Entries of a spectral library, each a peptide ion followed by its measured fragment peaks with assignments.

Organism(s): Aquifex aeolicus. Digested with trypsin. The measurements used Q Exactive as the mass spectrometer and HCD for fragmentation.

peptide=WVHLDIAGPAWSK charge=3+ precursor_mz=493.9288
155.082 / 138 (internal GP)
157.133 / 97 (internal IA-CO)
159.092 / 560 (immonium W)
169.097 / 207 (internal PA)
170.060 / 152
185.128 / 69 (internal IA)
186.124 / 90
201.087 / 105
201.124 / 134
215.139 / 105
217.136 / 136
223.155 / 63 (internal HL-CO)
226.119 / 197 (internal AGP)
227.103 / 66
234.145 / 313 (y2)
237.134 / 96 (internal VH)
251.150 / 116 (internal HL)
294.661 / 806 (y5 2+)
317.653 / 276
323.171 / 168 (y6 2+)
326.167 / 201 (b5 2+)
332.161 / 92
348.167 / 115
355.178 / 81 (internal PAW)
360.198 / 140
366.177 / 419 (internal HLD)
368.713 / 198
384.204 / 168
389.248 / 209
412.199 / 109 (internal GPAW)
420.224 / 504 (y3)
423.215 / 268 (b3)
433.226 / 73
442.210 / 77 (internal PAWS)
465.247 / 144 (internal VHLD)
479.262 / 79 (internal HLDI)
482.263 / 64
488.254 / 95 (precursor-NH3 3+)
491.262 / 526 (y4)
499.232 / 71
502.326 / 59
518.294 / 103
536.300 / 110 (b4)
573.343 / 71
588.314 / 648 (y5)
601.339 / 87
627.326 / 71 (y6-H2O)
633.323 / 63
634.300 / 260
645.335 / 1000 (y6)
651.325 / 873 (b5)
665.362 / 256
716.373 / 416 (y7)
722.367 / 82
736.412 / 162 (a6)
747.388 / 119
764.407 / 441 (b6)
779.386 / 104
780.409 / 146
794.400 / 171
865.443 / 341
892.474 / 72 (b8)
944.486 / 69 (y9)
978.523 / 105
Certainty: confident

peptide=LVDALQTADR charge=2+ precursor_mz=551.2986
175.119 / 127 (y1)
185.129 / 13 (internal AL)
185.165 / 604 (a2)
187.071 / 16 (internal DA)
204.134 / 21
213.160 / 167 (b2)
215.102 / 22 (internal VD)
231.097 / 19
233.129 / 13
242.151 / 11 (internal LQ)
247.108 / 13
259.092 / 11
261.124 / 14
265.118 / 11
273.120 / 10 (y2-NH3)
286.140 / 35 (internal VDA)
290.146 / 19 (y2)
300.156 / 54 (internal DAL)
328.186 / 139 (b3)
361.182 / 41 (y3)
367.198 / 30
370.702 / 16
371.235 / 24
399.224 / 67 (b4)
413.238 / 17
428.215 / 14 (internal DALQ)
440.262 / 12
445.206 / 11 (y4-NH3)
462.231 / 128 (y4)
480.281 / 18
484.314 / 13 (a5)
512.312 / 10 (b5)
518.816 / 35
529.262 / 11
572.278 / 32 (y5-H2O)
573.264 / 54 (y5-NH3)
590.289 / 210 (y5)
631.375 / 11
643.345 / 15
703.373 / 189 (y6)
740.395 / 29
774.409 / 203 (y7)
841.449 / 14
871.421 / 32 (y8-H2O)
872.413 / 43 (y8-NH3)
889.436 / 1000 (y8)
988.504 / 102 (y9)
Certainty: confident

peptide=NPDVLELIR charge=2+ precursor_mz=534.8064
158.092 / 51 (y1-NH3)
173.129 / 121
175.119 / 423 (y1)
183.149 / 95
184.108 / 122 (a2)
185.092 / 89 (internal PD-CO)
185.165 / 185
187.071 / 121
195.076 / 198 (b2-NH3)
211.145 / 70
212.103 / 312 (b2)
213.087 / 277 (internal PD)
213.159 / 137
214.118 / 82
233.164 / 59
246.090 / 71
258.108 / 53
271.175 / 55 (y2-NH3)
288.203 / 822 (y2)
292.092 / 153
293.075 / 164
303.111 / 69
309.120 / 57 (b3-H2O)
310.102 / 159 (b3-NH3)
312.155 / 155 (internal PDV)
322.139 / 231
327.130 / 91 (b3)
381.176 / 72
401.287 / 325 (y3)
402.181 / 59
403.231 / 109
404.767 / 72
409.171 / 97 (b4-NH3)
426.197 / 72 (b4)
426.272 / 73
435.223 / 111
463.220 / 86
477.785 / 361 (y8 2+)
482.778 / 71
508.281 / 63
512.323 / 81 (y4-H2O)
514.262 / 70
517.288 / 121
517.780 / 623
526.298 / 69 (precursor-NH3 2+)
530.329 / 722 (y4)
531.291 / 299
531.350 / 49
532.287 / 94
592.260 / 66
614.336 / 78
617.378 / 57
630.357 / 265
643.413 / 1000 (y5)
701.394 / 236
742.482 / 701 (y6)
744.433 / 78
808.534 / 51
830.437 / 53
857.509 / 689 (y7)
867.491 / 95
887.457 / 263
954.564 / 88 (y8)
955.599 / 61
Certainty: confident